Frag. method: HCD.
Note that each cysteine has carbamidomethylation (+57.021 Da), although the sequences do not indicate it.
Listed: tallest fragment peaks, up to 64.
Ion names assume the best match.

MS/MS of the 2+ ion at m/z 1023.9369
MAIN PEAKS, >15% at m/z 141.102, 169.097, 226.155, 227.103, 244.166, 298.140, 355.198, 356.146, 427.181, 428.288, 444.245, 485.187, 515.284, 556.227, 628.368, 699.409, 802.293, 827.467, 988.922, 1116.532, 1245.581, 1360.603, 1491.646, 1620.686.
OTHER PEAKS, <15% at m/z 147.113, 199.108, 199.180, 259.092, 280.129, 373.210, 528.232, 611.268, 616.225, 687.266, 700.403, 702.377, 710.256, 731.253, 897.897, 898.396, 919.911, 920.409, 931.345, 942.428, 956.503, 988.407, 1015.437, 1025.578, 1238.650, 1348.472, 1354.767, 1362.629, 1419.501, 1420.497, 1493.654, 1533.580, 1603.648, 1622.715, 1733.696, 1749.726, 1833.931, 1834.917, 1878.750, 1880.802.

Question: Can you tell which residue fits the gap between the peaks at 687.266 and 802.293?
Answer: The peaks are 115.027 apart, matching aspartate (D) with residue mass 115.027.

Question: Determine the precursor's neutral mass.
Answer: From (m/z − 1.00728) × 2 we get 2045.859 Da.

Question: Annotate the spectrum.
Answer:
- 147.113: y1
- 244.166: y2
- 373.210: y3
- 444.245: y4
- 515.284: y5
- 628.368: y6
- 699.409: y7
- 827.467: y8
- 956.503: y9
- 1116.532: y10
- 1245.581: y11
- 1360.603: y12
- 1491.646: y13
- 1620.686: y14
- 1749.726: y15
- 1878.750: y16
- 988.407: y17 2+
- 169.097: b2
- 298.140: b3
- 427.181: b4
- 556.227: b5
- 687.266: b6
- 802.293: b7
- 931.345: b8
- 1348.472: b11
- 1419.501: b12
- 1603.648: b14
- 226.155: y2-H2O
- 355.198: y3-H2O
- 280.129: b3-H2O
- 141.102: a2
- 528.232: a5
- 1015.437: parent-NH3 2+
- 199.108: internal PE-CO
- 227.103: internal PE
- 259.092: internal EE
- 356.146: internal PEE
- 485.187: internal PEEE
- 616.225: internal PEEEM
- 731.253: internal PEEEMD
- 1420.497: b12 M+1

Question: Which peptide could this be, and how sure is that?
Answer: APEEEMDECEQALAAEPK (confident)

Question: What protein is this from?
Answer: Elongation factor 1-gamma (EEF1G, P26641), residues 258 to 275.

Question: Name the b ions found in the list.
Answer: b2, b3, b4, b5, b6, b7, b8, b11, b12 and b14.

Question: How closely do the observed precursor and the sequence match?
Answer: The expected m/z is 1023.9352, making the error +1.7 ppm.

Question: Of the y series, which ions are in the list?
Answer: y1, y2, y3, y4, y5, y6, y7, y8, y9, y10, y11, y12, y13, y14, y15, y16 and y17.